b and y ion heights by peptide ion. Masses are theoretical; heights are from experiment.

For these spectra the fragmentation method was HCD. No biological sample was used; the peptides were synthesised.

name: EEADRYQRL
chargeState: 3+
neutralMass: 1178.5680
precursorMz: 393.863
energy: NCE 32
mz: [461.249, 368.217, 425.730, 579.325, 525.770, 416.262, 288.203, 132.102, 259.092]
intensity: [1.000, 0.323, 0.320, 0.156, 0.143, 0.109, 0.063, 0.040, 0.018]
label: ["y7 2+", "y5 2+", "y6 2+", "y4", "y8 2+", "y3", "y2", "y1", "b2"]

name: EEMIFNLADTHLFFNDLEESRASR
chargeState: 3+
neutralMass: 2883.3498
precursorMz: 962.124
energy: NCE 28
mz: [1191.577, 1004.480, 1118.043, 390.133, 259.092, 911.448, 1061.022, 968.961, 1248.119, 503.217, 1313.640, 860.924, 947.490, 735.852, 474.249, 792.394, 1062.517, 877.412, 662.318, 175.119, 650.285, 948.450, 576.321, 353.186, 764.328]
intensity: [1.000, 0.771, 0.664, 0.582, 0.468, 0.413, 0.327, 0.319, 0.206, 0.148, 0.113, 0.105, 0.101, 0.091, 0.067, 0.065, 0.057, 0.053, 0.044, 0.044, 0.035, 0.028, 0.027, 0.026, 0.025]
label: ["y20 2+", "y17 2+", "y19 2+", "b3", "b2", "y15 2+", "y18 2+", "y16 2+", "y21 2+", "b4", "y22 2+", "y14 2+", "y8", "y12 2+", "y8 2+", "y13 2+", "y9", "b7", "y11 2+", "y1", "b5", "b8", "y5", "y6 2+", "b6"]

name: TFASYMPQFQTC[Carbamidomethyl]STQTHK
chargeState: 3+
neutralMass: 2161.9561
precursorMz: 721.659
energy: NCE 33
mz: [731.841, 249.123, 962.436, 1462.674, 1237.563, 1090.495, 861.388, 147.113, 320.160, 683.314, 701.358, 284.172, 1073.476, 926.408, 385.219, 614.326, 798.349, 957.927, 619.285, 922.409, 513.278, 407.193]
intensity: [1.000, 0.658, 0.335, 0.318, 0.296, 0.181, 0.177, 0.170, 0.169, 0.144, 0.118, 0.106, 0.105, 0.100, 0.078, 0.074, 0.033, 0.031, 0.028, 0.026, 0.025, 0.022]
label: ["y12 2+", "b2", "y8", "y12", "y10", "y9", "y7", "y1", "b3", "y11 2+", "y6", "y2", "b9", "b8", "y3", "y5", "b7", "y16 2+", "y10 2+", "y15 2+", "y4", "b4"]